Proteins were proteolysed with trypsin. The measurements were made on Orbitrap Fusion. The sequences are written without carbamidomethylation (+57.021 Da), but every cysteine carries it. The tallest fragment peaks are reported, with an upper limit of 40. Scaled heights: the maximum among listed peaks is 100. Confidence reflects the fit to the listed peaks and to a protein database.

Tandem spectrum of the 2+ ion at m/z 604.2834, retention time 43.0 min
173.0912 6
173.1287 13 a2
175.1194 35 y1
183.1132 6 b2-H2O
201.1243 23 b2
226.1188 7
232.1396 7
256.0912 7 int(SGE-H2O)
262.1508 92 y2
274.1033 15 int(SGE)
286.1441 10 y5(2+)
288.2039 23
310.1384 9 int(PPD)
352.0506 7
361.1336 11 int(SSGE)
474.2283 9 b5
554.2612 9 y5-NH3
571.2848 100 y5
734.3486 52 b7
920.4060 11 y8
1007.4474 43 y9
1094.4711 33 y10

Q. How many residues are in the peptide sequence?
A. Residues: 11.

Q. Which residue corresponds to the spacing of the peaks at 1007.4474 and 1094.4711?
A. Spacing 87.0237 -> serine (S), residue mass 87.0320.

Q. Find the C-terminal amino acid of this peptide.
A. R = arginine.

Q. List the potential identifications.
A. ISSGEYPPDSR
Certainty: firm, 99%

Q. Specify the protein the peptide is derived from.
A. Transcriptional regulator, GntR family (SPO1553, Q5LT61, Ruegeria pomeroyi), residues 30 to 40.

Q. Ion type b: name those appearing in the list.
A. b2, b5 and b7.

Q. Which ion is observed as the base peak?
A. m/z 571.2848 is due to y5, that is, the last 5 residues (PPDSR), charge 1+.